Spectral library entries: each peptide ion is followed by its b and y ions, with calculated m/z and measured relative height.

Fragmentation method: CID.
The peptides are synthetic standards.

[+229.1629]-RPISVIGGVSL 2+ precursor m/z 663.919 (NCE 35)
'219.134','120' <y2>
'386.271','130' <b1>
'391.758','90' <b5++>
'432.245','20' <y5>
'448.300','210' <b6++>
'476.811','110' <b7++>
'483.324','20' <b2>
'505.321','769' <b8++>
'545.329','60' <y6>
'554.856','999' <b9++>
'596.408','60' <b3>
'598.372','759' <b10++>
'644.398','10' <y7>
'683.440','30' <b4>
'782.509','180' <b5>
'895.593','270' <b6>
'941.567','40' <y10>
'952.614','120' <b7>
'1009.636','350' <b8>
'1108.704','250' <b9>
'1195.736','20' <b10>

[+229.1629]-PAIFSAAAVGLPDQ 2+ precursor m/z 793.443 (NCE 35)
'262.103','43' <y2>
'359.156','784' <y3>
'398.260','32' <b2>
'472.240','64' <y4>
'511.344','64' <b3>
'529.262','322' <y5>
'628.330','268' <y6>
'658.413','140' <b4>
'699.367','183' <y7>
'745.445','225' <b5>
'770.404','440' <y8>
'816.482','118' <b6>
'841.441','32' <y9>
'887.519','86' <b7>
'928.473','54' <y10>
'958.556','204' <b8>
'1057.624','655' <b9>
'1075.542','32' <y11>
'1114.646','75' <b10>
'1188.626','54' <y12>
'1227.730','999' <b11>
'1324.783','11' <b12>
'1439.810','43' <b13>

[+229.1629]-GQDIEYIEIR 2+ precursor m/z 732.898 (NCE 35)
'287.192','20' <b1>
'288.203','500' <y2>
'415.250','50' <b2>
'417.246','20' <y3>
'468.263','30' <y7++>
'530.330','929' <y4>
'643.361','100' <b4>
'693.393','280' <y5>
'772.404','360' <b5>
'822.436','70' <y6>
'935.520','999' <y7>
'1048.551','180' <b7>
'1050.547','70' <y8>
'1177.594','849' <b8>
'1178.605','440' <y9>
'1290.678','140' <b9>

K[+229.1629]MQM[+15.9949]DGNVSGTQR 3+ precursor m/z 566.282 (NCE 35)
'175.119','40' <y1>
'231.127','20' <y4++>
'303.178','40' <y2>
'309.186','40' <b3++>
'324.177','10' <y6++>
'381.199','20' <y7++>
'382.703','130' <b4++>
'404.225','50' <y3>
'409.709','20' <y8++>
'440.217','120' <b5++>
'461.247','280' <y4>
'467.223','30' <y9++>
'468.728','130' <b6++>
'489.306','210' <b2>
'525.749','310' <b7++>
'540.741','190' <y10++>
'548.279','999' <y5>
'575.283','569' <b8++>
'604.770','80' <y11++>
'617.364','150' <b3>
'618.799','170' <b9++>
'647.347','220' <y6>
'670.290','20' <y12++>
'697.834','70' <b11++>
'761.390','130' <y7>
'761.863','60' <b12++>
'764.400','30' <b4>
'818.411','70' <y8>
'879.427','30' <b5>
'933.438','70' <y9>
'1080.474','30' <y10>

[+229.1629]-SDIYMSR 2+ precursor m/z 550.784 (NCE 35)
'175.119','100' <y1>
'262.151','20' <y2>
'317.202','50' <b1>
'335.173','30' <y5++>
'393.191','40' <y3>
'432.229','999' <b2>
'545.313','50' <b3>
'556.255','40' <y4>
'669.339','919' <y5>
'708.377','430' <b4>
'784.366','80' <y6>
'839.417','340' <b5>
'926.449','270' <b6>

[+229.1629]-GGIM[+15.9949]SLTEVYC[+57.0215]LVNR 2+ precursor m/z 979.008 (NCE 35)
'824.408','999' <y6>
'923.477','999' <y7>
'1153.567','999' <y9>
'1353.683','999' <y11>

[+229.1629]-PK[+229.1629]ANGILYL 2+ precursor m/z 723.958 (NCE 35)
'295.165','10' <y2>
'435.284','40' <b4++>
'463.795','150' <b5++>
'520.337','400' <b6++>
'521.333','120' <y4>
'576.879','999' <b7++>
'578.355','30' <y5>
'658.411','599' <b8++>
'684.481','10' <b2>
'692.398','20' <y6>
'755.518','10' <b3>
'869.561','10' <b4>
'926.582','10' <b5>
'1039.666','60' <b6>
'1152.750','40' <b7>

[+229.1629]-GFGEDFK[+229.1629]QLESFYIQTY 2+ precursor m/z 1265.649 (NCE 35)
'411.187','10' <y3>
'434.260','20' <b2>
'491.282','20' <b3>
'620.324','50' <b4>
'684.372','50' <b8++>
'735.351','280' <b5>
'740.914','70' <b9++>
'805.435','230' <b10++>
'834.403','10' <y6>
'848.951','180' <b11++>
'882.419','30' <b6>
'898.477','10' <y12++>
'921.435','20' <y7>
'922.485','370' <b12++>
'955.991','20' <y13++>
'1004.017','999' <b13++>
'1049.023','10' <y15++>
'1050.478','20' <y8>
'1060.559','739' <b14++>
'1124.588','859' <b15++>
'1163.562','20' <y9>
'1175.112','250' <b16++>
'1239.677','50' <b7>
'1367.736','50' <b8>
'1480.820','40' <b9>
'1609.863','100' <b10>
'1648.878','20' <y11>
'1696.895','20' <b11>
'1795.947','80' <y12>
'1843.963','30' <b12>

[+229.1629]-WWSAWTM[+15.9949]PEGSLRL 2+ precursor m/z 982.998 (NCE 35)
'386.222','21' <y7++>
'401.287','31' <y3>
'416.250','291' <b1>
'488.319','21' <y4>
'510.263','21' <y9++>
'545.341','323' <y5>
'602.329','281' <b2>
'603.303','83' <y10++>
'638.821','52' <y11++>
'674.383','31' <y6>
'682.337','21' <y12++>
'689.361','333' <b3>
'760.398','291' <b4>
'771.436','541' <y7>
'775.377','104' <y13++>
'917.451','999' <b13++>
'918.471','645' <y8>
'946.477','354' <b5>
'1019.519','156' <y9>
'1047.525','229' <b6>
'1194.560','229' <b7>
'1205.598','229' <y10>
'1276.635','125' <y11>
'1363.667','166' <y12>
'1420.656','114' <b9>
'1477.677','31' <b10>
'1549.747','219' <y13>
'1564.709','21' <b11>

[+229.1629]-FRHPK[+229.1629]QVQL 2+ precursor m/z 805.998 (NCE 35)
'377.239','40' <b1>
'533.340','170' <b2>
'539.832','20' <y7++>
'562.858','180' <b5++>
'617.883','60' <y8++>
'626.888','430' <b6++>
'670.399','140' <b3>
'676.422','250' <b7++>
'740.451','999' <b8++>
'767.451','20' <b4>
'844.545','40' <y5>
'941.598','340' <y6>
'1078.657','140' <y7>
'1124.709','30' <b5>
'1234.758','30' <y8>
'1252.768','10' <b6>
'1351.836','20' <b7>